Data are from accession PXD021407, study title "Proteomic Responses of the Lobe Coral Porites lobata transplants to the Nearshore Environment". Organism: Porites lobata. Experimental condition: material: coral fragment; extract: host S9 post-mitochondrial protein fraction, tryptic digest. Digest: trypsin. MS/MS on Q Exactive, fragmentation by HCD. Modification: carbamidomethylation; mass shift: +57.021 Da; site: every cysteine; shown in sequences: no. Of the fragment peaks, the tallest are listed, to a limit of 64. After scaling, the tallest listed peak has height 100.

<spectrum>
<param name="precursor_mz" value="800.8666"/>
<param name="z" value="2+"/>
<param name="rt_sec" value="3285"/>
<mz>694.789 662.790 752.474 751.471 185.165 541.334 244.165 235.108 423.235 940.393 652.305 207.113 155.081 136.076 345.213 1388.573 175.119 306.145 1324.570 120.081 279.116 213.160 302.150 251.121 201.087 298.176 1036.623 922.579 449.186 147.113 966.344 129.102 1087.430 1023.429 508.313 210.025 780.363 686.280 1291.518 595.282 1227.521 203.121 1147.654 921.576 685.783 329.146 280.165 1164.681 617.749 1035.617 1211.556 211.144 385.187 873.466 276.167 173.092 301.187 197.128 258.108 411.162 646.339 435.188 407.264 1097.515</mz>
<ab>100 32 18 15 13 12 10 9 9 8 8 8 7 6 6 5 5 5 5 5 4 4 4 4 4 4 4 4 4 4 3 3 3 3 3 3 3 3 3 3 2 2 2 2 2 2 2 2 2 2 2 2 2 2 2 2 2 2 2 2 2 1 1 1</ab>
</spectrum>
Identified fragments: 175.119 y1, 276.167 y2, 423.235 y3, 595.282 y5, 652.305 y6, 780.363 y7, 940.393 y8, 1087.430 y9, 617.749 y10²⁺, 1291.518 y11, 1388.573 y12, 694.789 y12²⁺, 213.160 b2, 1023.429 y9-CH4SO, 1227.521 y11-CH4SO, 1324.570 y12-CH4SO, 662.790 y12-CH4SO²⁺, 685.783 y12-H2O²⁺, 686.280 y12-NH3²⁺, 185.165 a2, 155.081 internal PG, 211.144 internal IP, 302.150 internal PGF, 449.186 internal PGFM(+15.99), 120.081 imm(F)
Leading candidate: VIPGFM(+15.99)CQGGDFTR (firm)
Mods: oxidation on M6
Monoisotopic mass: 1599.7174 Da
Error: +0.8 ppm
Intensity explained: 59%
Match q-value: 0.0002
Protein match: Peptidyl-prolyl cis-trans isomerase (PLOB_00030013, A0ABN8NWU6)
Location: 95-108